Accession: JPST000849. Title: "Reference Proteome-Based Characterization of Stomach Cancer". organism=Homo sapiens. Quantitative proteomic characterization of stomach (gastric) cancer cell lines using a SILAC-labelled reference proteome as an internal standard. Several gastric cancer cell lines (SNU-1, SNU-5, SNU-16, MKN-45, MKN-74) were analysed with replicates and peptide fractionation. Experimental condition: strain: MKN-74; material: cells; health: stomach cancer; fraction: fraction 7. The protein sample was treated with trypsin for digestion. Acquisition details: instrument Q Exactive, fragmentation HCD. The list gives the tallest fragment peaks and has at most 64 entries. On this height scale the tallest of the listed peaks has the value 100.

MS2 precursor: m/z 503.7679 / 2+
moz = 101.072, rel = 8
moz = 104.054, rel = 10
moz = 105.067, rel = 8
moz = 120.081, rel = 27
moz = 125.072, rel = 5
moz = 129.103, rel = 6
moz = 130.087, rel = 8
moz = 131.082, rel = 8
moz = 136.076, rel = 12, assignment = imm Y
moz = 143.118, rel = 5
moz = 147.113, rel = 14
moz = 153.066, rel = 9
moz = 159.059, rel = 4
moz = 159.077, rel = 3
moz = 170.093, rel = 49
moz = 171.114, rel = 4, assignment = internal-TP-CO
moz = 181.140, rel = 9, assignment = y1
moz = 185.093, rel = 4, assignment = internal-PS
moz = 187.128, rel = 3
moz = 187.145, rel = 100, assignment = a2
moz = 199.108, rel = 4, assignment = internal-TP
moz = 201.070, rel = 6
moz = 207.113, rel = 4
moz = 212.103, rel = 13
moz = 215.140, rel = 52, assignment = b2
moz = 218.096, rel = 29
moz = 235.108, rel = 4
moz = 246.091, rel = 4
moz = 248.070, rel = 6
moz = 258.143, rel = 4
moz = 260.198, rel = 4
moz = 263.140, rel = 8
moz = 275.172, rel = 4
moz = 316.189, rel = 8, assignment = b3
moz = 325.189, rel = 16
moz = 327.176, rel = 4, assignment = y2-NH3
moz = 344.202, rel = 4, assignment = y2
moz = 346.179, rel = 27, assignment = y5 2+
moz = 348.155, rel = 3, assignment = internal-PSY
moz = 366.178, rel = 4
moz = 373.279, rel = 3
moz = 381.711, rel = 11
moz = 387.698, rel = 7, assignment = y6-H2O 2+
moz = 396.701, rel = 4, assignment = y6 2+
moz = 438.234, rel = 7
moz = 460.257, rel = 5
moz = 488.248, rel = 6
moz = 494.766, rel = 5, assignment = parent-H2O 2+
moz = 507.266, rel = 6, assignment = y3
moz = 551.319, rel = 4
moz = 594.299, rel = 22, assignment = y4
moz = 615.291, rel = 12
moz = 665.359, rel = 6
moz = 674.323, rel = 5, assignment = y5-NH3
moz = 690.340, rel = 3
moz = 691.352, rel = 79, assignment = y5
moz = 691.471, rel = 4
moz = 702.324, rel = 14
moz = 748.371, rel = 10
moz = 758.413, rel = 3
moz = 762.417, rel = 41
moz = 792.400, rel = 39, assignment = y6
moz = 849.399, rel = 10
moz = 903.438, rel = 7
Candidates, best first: {"TLTPSYYR[Label:13C(6)]": "secure, 99%"}
Chemical formula: C40[13C]6H69N11O14 | Monoisotopic mass: 1005.5227 Da | Precursor error: -1.4 ppm | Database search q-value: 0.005 | Measured neutral mass: 1005.521 Da | Residues the ladder does not order: T1-L2